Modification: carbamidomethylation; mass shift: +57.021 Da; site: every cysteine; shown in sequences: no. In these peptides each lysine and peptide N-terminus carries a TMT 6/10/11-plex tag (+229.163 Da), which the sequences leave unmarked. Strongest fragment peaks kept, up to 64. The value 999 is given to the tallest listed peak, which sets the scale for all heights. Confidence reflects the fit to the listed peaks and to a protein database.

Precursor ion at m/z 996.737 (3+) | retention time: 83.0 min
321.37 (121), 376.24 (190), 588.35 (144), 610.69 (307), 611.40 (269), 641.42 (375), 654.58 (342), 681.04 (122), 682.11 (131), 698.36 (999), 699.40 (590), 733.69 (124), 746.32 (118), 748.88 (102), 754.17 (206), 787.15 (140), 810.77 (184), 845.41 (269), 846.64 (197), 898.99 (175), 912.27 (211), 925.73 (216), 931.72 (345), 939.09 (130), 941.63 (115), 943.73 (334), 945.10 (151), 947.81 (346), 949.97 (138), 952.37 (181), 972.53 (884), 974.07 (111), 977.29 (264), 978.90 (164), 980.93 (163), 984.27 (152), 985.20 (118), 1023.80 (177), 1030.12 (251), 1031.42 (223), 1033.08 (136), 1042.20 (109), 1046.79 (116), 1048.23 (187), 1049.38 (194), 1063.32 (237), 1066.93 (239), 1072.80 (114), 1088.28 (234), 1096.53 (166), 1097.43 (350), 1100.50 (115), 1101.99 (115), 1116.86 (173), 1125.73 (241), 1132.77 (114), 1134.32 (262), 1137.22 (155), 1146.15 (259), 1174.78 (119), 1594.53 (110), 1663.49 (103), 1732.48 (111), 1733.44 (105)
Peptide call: FNS(ph)ESESGSEAS(ph)S(ph)PDYFGPPAK [less likely, 20%] or FNS(ph)ESESGS(ph)EASS(ph)PDYFGPPAK [less likely, 10%] or FNS(ph)ES(ph)ES(ph)GSEASSPDYFGPPAK [less likely, 5%] or FNS(ph)ES(ph)ESGS(ph)EASSPDYFGPPAK [less likely, 5%] or other [about even, 60%]
Precursor neutral mass: 2987.189 Da
Fragment annotation for the first candidate: 321.37 y4^2, 376.24 y1, 610.69 y9^2, 641.42 y4, 698.36 y5, 699.40 y5 isotope, 787.15 b4, 845.41 y6, 941.63 b15-98^2 or y15-17^2, 949.97 y15^2, 1023.80 b16-98^2, 1063.32 b16-18^2, 1072.80 b16^2, 1125.73 b18-98^2, 1146.15 b17^2, 1174.78 b18^2

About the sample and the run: Species sampled: Homo sapiens. Conditions of this sample: strain: HEK293T; material: cells; extract: phosphopeptide enrichment (Fe-NTA); fraction: 4. The sample was digested using trypsin. The instrument was Orbitrap Fusion Lumos, and the fragmentation method was CID. Fragments were measured at unit resolution, so match them within 0.5 m/z.